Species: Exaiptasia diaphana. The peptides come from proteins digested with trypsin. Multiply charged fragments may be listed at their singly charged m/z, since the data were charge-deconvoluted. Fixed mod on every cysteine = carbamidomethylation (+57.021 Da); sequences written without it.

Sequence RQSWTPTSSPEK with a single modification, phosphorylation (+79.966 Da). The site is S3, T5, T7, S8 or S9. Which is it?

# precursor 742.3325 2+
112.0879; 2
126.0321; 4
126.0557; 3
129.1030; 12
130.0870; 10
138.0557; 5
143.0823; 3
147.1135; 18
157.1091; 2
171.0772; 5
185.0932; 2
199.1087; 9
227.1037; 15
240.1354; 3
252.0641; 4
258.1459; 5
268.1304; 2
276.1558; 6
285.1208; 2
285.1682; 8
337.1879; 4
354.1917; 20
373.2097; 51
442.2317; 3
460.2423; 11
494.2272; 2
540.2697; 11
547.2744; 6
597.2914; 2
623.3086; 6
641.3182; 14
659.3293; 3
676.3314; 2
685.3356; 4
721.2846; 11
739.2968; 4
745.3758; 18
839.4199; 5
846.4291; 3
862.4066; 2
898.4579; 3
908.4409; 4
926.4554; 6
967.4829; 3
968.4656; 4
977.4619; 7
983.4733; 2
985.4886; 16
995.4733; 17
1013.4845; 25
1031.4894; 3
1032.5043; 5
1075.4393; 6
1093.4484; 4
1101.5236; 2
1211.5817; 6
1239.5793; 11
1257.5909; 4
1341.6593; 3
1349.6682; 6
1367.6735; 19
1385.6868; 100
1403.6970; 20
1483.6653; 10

Position of the modification: S3. Written out: RQS[+79.9663]WTPTSSPEK. y8 at 846.4291 and y9 at 1032.5043 can be matched with the modification on S3, but not with it on T5. Take b5 at 739.2968, y7 at 745.3758 and y9 at 1032.5043: this evidence fits S3 and not T7. Checked against y5 at 547.2744, y7 at 745.3758 and y9 at 1032.5043: S3 fits, no fit for S8.

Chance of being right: 0.99
Identified fragments: y1 147.1135 | y2 276.1558 | y3 373.2097 | y4 460.2423 | y5 547.2744 | y7 745.3758 | y8 846.4291 | y9 1032.5043 | b2 285.1682 | b5 739.2968 | y1-18 129.1030 | y1-17 130.0870 | y2-18 258.1459 | y4-18 442.2317 | y10-98 1101.5236 | b3-98 354.1917 | b4-98 540.2697 | b5-98 641.3182 | b5-18 721.2846 | b7-98 839.4199 | b8-98 926.4554 | b9-98 1013.4845 | b9-18 1093.4484 | b11-98 1239.5793 | parent 1483.6653 | internal SP 185.0932 | internal TP 199.1087 | internal PE 227.1037 | R-17 immonium 112.0879